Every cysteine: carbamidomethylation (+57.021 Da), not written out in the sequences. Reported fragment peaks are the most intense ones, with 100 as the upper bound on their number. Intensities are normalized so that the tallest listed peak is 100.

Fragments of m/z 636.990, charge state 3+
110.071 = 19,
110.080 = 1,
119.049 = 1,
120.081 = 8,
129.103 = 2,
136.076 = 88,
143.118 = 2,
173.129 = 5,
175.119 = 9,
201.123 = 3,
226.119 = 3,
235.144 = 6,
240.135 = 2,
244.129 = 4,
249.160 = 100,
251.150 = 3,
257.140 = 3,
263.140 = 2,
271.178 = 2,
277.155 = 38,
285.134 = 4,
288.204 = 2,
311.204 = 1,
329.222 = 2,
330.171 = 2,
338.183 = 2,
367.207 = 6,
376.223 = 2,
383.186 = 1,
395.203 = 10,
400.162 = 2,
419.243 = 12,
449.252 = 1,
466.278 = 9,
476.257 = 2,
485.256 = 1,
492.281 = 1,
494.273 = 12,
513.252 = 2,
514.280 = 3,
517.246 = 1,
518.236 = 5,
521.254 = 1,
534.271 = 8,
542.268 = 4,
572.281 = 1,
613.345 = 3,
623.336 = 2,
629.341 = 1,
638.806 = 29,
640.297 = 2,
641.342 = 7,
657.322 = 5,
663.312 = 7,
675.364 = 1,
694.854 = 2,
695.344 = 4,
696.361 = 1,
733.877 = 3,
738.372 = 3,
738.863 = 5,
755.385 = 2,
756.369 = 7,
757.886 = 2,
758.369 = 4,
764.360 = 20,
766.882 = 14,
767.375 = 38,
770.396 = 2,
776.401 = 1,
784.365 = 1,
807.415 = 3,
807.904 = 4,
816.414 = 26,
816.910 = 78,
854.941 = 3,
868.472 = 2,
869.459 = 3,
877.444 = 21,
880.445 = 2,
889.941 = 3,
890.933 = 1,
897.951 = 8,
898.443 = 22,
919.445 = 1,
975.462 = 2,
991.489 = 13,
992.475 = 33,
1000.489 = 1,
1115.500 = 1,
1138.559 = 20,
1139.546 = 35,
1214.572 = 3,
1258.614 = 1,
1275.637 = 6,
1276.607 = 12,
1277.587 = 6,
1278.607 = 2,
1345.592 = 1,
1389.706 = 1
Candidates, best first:
1. LYVGSLHFN(deam)ITEDMLR, 0.98
PTMs: deamidation on N9
Chemical formula: C86H133N21O26S
Theoretical neutral mass: 1907.9451 Da
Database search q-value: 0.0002
Precursor neutral mass: 1907.948 Da
Order not shown by the fragments: none
Fragment matches: 175.119 [y1 +R], 288.204 [y2 +L], 419.243 [y3 +M], 534.271 [y4 +D], 663.312 [y5 +E], 764.360 [y6 +T], 877.444 [y7 +I], 992.475 [y8 +N(deam)], 1139.546 [y9 +F], 1276.607 [y10 +H], 638.806 [y10 2+], 1389.706 [y11 +L], 695.344 [y11 2+], 738.863 [y12 2+ +S], 767.375 [y13 2+ +G], 816.910 [y14 2+ +V], 898.443 [y15 2+ +Y], 277.155 [b2 +LY], 376.223 [b3 +V], 271.178 [y2-NH3], 517.246 [y4-NH3], 975.462 [y8-NH3], 758.369 [y13-H2O 2+], 807.904 [y14-H2O 2+], 249.160 [a2], 173.129 [internal SL-CO], 201.123 [internal SL], 226.119 [internal VGS-H2O], 235.144 [internal YV-CO], 244.129 [internal VGS], 251.150 [internal LH], 257.140 [internal HF-CO], 263.140 [internal YV], 285.134 [internal HF], 338.183 [internal SLH], 395.203 [internal GSLH], 400.162 [internal HFN(deam)], 110.071 [immonium H], 120.081 [immonium F], 136.076 [immonium Y]

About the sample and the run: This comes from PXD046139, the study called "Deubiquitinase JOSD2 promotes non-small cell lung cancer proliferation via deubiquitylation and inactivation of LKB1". Taxonomy: Homo sapiens. Experimental condition: material: cell lysate affinity pull-down. Digestion: trypsin. The spectra come from Q Exactive Plus, and fragmentation was by HCD.